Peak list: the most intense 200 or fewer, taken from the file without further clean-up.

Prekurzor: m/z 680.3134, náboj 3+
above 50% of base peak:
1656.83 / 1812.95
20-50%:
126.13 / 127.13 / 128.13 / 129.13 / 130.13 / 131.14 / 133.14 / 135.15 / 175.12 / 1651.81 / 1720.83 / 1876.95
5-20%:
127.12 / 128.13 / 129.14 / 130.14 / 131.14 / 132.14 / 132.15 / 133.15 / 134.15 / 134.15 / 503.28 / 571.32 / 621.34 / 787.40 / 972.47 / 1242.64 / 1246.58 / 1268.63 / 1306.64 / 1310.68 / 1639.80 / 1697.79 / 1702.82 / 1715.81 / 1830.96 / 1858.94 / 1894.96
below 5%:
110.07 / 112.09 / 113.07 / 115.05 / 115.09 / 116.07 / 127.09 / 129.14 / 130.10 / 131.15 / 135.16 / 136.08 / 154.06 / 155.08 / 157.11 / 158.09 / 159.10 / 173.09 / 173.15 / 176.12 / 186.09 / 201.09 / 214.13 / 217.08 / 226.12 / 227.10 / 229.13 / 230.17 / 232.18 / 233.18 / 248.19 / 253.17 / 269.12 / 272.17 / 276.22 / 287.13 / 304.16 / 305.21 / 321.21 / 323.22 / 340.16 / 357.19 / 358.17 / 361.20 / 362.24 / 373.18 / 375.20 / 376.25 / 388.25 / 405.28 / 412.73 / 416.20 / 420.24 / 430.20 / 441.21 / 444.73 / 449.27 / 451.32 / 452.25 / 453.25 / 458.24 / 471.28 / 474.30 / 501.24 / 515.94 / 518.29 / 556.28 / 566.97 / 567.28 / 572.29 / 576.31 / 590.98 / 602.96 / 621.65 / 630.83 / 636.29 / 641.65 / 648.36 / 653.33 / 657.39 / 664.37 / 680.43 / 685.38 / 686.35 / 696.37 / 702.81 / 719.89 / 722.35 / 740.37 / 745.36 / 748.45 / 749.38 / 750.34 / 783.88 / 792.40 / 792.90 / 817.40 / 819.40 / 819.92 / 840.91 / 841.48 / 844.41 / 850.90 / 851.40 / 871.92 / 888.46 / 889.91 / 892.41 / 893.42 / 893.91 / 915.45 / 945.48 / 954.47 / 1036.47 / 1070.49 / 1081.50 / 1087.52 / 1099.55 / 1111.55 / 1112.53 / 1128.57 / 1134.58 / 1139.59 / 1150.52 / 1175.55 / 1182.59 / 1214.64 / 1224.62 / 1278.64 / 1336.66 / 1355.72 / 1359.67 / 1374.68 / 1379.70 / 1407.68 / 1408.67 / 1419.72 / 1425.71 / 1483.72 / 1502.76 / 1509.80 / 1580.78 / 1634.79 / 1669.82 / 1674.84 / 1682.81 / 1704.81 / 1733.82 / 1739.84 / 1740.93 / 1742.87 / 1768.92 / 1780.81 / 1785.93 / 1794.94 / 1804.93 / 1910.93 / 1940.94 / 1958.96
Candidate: [+304.2071]-M[+15.9949]DS[+79.9663]LRGQTDLM[+15.9949]AER
Estimated confidence: strong
Other possibilities: none close
Theoretical neutral mass: 2037.9185 Da | Error: -0.1 ppm | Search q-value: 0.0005 | Protein match: Synaptic vesicle glycoprotein 2B (SV2B, Q7L1I2) | Neutral mass: 2037.918 Da | Residues the ladder does not order: L4-R5, G6-Q7, L10-M11
Peak assignments:
175.12	y1
304.16	y2
375.20	y3
750.34	y6
851.40	y7
1036.47	y9
653.33	y11^2
452.25	b1
567.28	b2
702.81	b9^2
157.11	y1-H2O
158.09	y1-NH3
287.13	y2-NH3
357.19	y3-H2O
358.17	y3-NH3
458.24	y4-CH4SO
571.32	y5-CH4SO
686.35	y6-CH4SO
787.40	y7-CH4SO
915.45	y8-CH4SO
972.47	y9-CH4SO
1128.57	y10-CH4SO
1175.55	y10-NH3
621.34	y11-CH4SO^2
1374.68	y12-H3PO4
745.36	y13-H3PO4^2
503.28	b2-CH4SO
636.29	b3-H3PO4
749.38	b4-H3PO4
453.25	b5-H3PO4^2
1306.64	b9-H3PO4
1419.72	b10-H3PO4
783.88	b11-H3PO4^2
819.40	b12-H3PO4^2
112.09	imm(R-NH3)
305.21	whole tag
126.13	reporter
127.12	reporter
127.13	reporter
128.13	reporter
128.13	reporter
129.13	reporter
129.14	reporter
129.14	reporter
130.13	reporter
130.14	reporter
131.14	reporter
131.14	reporter
131.15	reporter
132.14	reporter
132.15	reporter
133.14	reporter
133.15	reporter
134.15	reporter
134.15	reporter
135.15	reporter
135.16	reporter
176.12	y1 iso1

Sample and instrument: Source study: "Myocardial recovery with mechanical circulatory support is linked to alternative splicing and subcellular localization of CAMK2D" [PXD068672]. In terms of species, the sample is from Homo sapiens. Experimental condition: material: left ventricular myocardium. The protein sample was treated with trypsin for digestion. MS used: Q Exactive HF-X. Peaks come from MaxQuant's processed lists, in which most multiply charged fragments are given as 1+.